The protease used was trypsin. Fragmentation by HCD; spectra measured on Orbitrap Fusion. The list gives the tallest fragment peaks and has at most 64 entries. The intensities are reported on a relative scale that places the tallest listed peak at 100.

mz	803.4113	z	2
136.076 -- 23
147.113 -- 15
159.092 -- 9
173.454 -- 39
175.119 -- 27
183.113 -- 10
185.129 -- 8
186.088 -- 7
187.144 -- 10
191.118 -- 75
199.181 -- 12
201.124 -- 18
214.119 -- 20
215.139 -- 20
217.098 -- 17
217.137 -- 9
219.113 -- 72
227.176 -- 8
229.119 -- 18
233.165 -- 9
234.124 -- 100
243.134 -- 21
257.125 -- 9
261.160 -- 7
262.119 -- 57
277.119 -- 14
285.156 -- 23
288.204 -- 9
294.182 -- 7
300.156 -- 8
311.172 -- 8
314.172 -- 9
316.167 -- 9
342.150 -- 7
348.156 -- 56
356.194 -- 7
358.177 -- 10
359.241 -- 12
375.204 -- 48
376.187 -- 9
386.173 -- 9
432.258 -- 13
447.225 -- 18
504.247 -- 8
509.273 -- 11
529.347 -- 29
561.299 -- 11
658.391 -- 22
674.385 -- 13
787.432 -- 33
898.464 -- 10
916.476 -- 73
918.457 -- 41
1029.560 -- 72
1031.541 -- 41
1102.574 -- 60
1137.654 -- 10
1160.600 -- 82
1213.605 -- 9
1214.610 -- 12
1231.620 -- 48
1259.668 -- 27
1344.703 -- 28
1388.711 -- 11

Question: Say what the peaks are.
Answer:
234.12 a2
1102.57 y9
262.12 b2
375.20 b3
1231.62 y10
1031.54 y8
918.46 y7
1344.70 y11
147.11 y1
432.26 y3
674.39 y5
1214.61 y10-H2O isotope
561.30 y4
358.18 b3-NH3
1213.61 y10-H2O
314.17 internal-LEA
504.25 b4
300.16 internal-ALD

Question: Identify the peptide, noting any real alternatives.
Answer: {"NFLEALDELEREK": "99%"}

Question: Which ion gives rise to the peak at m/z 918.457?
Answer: For m/z 918.457, the assignment is y7: the last 7 residues (DELEREK), charge 1+.

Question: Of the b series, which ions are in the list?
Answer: b2, b3 and b4.